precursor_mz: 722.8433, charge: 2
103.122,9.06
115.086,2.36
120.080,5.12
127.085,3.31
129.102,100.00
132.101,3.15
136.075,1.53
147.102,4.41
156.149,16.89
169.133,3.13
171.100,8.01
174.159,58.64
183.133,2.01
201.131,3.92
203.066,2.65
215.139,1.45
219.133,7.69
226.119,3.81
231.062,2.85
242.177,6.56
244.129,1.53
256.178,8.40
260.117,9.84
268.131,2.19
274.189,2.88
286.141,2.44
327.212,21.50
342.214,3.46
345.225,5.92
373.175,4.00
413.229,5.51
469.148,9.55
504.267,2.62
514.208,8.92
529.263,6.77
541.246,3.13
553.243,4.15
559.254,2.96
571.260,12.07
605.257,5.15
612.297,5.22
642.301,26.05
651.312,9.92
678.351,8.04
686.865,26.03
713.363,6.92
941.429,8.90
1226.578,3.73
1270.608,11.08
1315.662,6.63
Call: DDVKAPEGELGDSL
Conf.: 75%
Other contenders: something else 25%
What each peak is:
y1	132.101
a2	203.066
y2	219.133
b2	231.062
y4-H2O	373.175
y5	504.267
b5	529.263
b12-NH3++	605.257
b9	941.429
b12	1226.578

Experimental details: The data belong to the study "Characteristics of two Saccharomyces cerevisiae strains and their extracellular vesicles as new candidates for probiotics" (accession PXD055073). The sample was obtained from Saccharomyces cerevisiae. Dried EV pellets were lysed in SDS/TCEP, alkylated with MMTS, processed by SP3 and digested with trypsin. Peptides ran on an Evosep One with an 88-min C18 gradient and an Orbitrap Exploris 480, positive-mode DDA with HCD. The enzyme used for digestion was trypsin.